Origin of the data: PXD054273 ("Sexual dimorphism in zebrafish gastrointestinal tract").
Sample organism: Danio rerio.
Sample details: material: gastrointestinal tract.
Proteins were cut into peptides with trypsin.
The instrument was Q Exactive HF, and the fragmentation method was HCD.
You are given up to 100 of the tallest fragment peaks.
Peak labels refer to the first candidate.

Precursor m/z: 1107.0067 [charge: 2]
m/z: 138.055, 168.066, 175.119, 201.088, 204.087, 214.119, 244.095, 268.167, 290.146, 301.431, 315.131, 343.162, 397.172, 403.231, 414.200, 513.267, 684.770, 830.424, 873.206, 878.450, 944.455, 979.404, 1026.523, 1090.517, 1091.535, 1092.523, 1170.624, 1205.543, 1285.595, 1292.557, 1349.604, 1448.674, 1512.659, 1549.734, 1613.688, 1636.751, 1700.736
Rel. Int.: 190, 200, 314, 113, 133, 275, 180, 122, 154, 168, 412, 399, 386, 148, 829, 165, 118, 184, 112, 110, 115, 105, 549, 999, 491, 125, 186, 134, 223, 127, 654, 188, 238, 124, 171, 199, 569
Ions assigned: 175.119 y1, 290.146 y2, 403.231 y3, 878.450 y7, 1090.517 y9, 1205.543 y10, 1349.604 y12, 1512.659 y13, 1613.688 y14, 1700.736 y15, 214.119 b2, 343.162 b3, 414.200 b4, 513.267 b5, 1026.523 y9-64, 1285.595 y12-64, 1448.674 y13-64, 1636.751 y15-64, 397.172 b4-17, 201.088 internal EA, 244.095 internal NE, 315.131 internal NEA
Ranked matches:
1. VNEAVSTYGSDPDM[+15.9949]TNLLDR, secure
Molecular formula: C91H145N25O37S; Monoisotopic mass: 2211.9954 Da; Share of listed intensity explained: 75%; Cleavages seen: 13 of 19; Protein match: Carboxypeptidase B (cpb1, F1QJN9); Position in protein: 189-208; Species: Danio rerio; Precursor neutral mass: 2211.999 Da